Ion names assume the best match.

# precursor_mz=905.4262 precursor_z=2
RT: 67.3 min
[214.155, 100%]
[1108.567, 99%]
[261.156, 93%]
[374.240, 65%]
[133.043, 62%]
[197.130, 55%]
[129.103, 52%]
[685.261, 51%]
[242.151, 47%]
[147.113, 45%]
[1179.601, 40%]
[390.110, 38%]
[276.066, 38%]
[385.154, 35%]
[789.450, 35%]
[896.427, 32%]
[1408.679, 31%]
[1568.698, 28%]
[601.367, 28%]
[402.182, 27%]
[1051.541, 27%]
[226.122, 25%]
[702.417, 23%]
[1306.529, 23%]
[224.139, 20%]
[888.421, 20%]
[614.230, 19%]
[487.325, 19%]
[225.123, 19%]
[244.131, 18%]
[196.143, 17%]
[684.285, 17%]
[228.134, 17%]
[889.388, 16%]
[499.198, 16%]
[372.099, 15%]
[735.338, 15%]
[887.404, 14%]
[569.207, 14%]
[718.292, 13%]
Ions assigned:
  147.113 y1 +K
  261.156 y2 +N
  374.240 y3 +L
  487.325 y4 +I
  601.367 y5 +N
  702.417 y6 +T
  789.450 y7 +S
  1051.541 y9 +FD
  1108.567 y10 +G
  1179.601 y11 +A
  1408.679 y13 +DN
  1568.698 y14 +C(cam)
  242.151 b2 +QL
  402.182 b3 +C(cam)
  129.103 y1-H2O
  244.131 y2-NH3
  224.139 b2-H2O
  225.123 b2-NH3
  385.154 b3-NH3
  499.198 b4-H2O
  614.230 b5-NH3
  684.285 b6-H2O
  685.261 b6-NH3
  214.155 a2
  896.427 precursor-H2O^2
  228.134 int(NI)
  276.066 int(C(cam)D)
  390.110 int(C(cam)DN)
  133.043 immonium C(cam)
Putative peptide: QLC(cam)DNAGFDSTNILNK (confidence 99%)
Modified residues: carbamidomethylation on C3; Elemental formula: C75H120N22O28S; Error: +0.8 ppm; Bond coverage: 12 of 15; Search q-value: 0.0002; Precursor neutral mass: 1808.838 Da; Order not fixed by the main ion series: Q1-L2, D4-N5, F8-D9

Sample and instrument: Digestion: trypsin. What were the spectra measured on? Q Exactive HF.